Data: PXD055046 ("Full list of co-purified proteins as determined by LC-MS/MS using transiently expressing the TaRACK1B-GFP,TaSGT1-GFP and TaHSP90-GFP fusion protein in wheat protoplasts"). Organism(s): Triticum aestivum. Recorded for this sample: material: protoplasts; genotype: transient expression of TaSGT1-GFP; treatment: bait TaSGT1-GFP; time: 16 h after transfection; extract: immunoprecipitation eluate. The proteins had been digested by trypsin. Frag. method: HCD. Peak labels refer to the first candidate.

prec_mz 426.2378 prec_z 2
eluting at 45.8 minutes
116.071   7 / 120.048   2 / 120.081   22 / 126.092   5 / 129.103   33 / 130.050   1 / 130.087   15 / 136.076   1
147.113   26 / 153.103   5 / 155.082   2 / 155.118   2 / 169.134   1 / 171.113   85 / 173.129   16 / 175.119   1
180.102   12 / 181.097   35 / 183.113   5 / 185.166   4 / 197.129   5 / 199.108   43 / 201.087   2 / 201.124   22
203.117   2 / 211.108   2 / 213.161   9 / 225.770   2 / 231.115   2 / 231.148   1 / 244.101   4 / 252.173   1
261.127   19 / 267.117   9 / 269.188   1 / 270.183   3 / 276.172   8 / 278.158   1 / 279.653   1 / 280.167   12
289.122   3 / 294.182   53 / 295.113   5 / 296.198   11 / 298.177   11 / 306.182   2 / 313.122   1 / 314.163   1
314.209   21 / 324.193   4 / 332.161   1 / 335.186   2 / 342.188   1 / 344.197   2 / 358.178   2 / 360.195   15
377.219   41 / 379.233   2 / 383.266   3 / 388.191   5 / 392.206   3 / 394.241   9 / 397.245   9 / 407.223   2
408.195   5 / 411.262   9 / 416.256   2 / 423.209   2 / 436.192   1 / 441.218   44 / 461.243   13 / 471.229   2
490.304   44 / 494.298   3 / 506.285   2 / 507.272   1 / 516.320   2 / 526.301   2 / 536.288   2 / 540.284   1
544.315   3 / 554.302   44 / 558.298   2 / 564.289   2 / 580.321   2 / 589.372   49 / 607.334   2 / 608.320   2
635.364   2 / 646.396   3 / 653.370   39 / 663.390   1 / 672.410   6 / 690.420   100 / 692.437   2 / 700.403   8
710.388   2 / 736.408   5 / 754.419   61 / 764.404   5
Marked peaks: immonium F = 120.08 | y1-H2O = 129.10 | y1-NH3 = 130.09 | y1 = 147.11 | a2 = 171.11 | int(TV-CO) = 173.13 | b2-H2O = 181.10 | int(TV-H2O) = 183.11 | int(VL-CO) = 185.17 | b2 = 199.11 | int(TV) = 201.12 | int(VL) = 213.16 | int(LM[+15.9949]) = 261.13 | int(M[+15.9949]F-CO) = 267.12 | a3 = 270.18 | y2-H2O = 276.17 | b3-H2O = 280.17 | y2 = 294.18 | int(M[+15.9949]F) = 295.11 | int(TVL-H2O) = 296.20 | b3 = 298.18 | int(TVL) = 314.21 | int(VLM[+15.9949]) = 360.20 | y3-CH4SO = 377.22 | a4 = 383.27 | prec-CH4SO^2 = 394.24 | int(LM[+15.9949]F) = 408.20 | b4 = 411.26 | y3-H2O = 423.21 | y3 = 441.22 | int(TVLM[+15.9949]) = 461.24 | y4-CH4SO = 490.30 | b5-CH4SO = 494.30 | y4-H2O = 536.29 | b5-H2O = 540.28 | y4 = 554.30 | b5 = 558.30 | y5-CH4SO = 589.37 | y5 = 653.37 | y6-CH4SO = 690.42 | y6-H2O = 736.41 | y6 = 754.42
Top hit: PTVLM[+15.9949]FK 99%
Formula: C40H66N8O10S
Calculated monoisotopic mass: 850.4623 Da
Precursor mass error: -1.4 ppm
Backbone bonds with an ion: 6 of 6
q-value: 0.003
Observed mass: 850.461 Da
Residues the ladder does not order: none